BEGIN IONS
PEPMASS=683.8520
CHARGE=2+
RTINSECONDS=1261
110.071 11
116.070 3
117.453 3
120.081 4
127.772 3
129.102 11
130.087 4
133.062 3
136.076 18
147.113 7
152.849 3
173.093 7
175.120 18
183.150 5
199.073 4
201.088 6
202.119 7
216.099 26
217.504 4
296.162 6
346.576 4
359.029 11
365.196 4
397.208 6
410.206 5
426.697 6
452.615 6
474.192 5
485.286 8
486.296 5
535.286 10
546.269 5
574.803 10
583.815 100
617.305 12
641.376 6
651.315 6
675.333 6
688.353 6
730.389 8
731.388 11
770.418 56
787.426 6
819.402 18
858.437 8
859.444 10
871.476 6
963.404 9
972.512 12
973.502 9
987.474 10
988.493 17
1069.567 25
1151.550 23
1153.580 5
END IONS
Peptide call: EAPPTTPTSPVNR (confidence 99%)
Modified residues: none; Molecular formula: C58H95N17O21; Mass error: +0.4 ppm; Matched intensity: 45%; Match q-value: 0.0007; Protein's organism: Drosophila melanogaster; Neutral mass: 1365.689 Da; Stretches of unproven order: E1-A2, P7-S9, P10-N12
Peak assignments: a2+ = 173.09 | y1+ = 175.12 | b2+ = 201.09 | int(PPT) = 296.16 | int(PPTT) = 397.21 | y4+ = 485.29 | y10++ = 535.29 | y11-H2O++ = 574.80 | y11++ = 583.82 | precursor-NH3++ = 675.33 | y7+ = 770.42 | y8+ = 871.48 | y9+ = 972.51 | y10+ = 1069.57

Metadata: Sample from Drosophila melanogaster. Sample conditions: strain: Schneider 2 (S2) cells; material: cultured cells; medium: Sf-900II serum-free medium. Proteolysis: trypsin.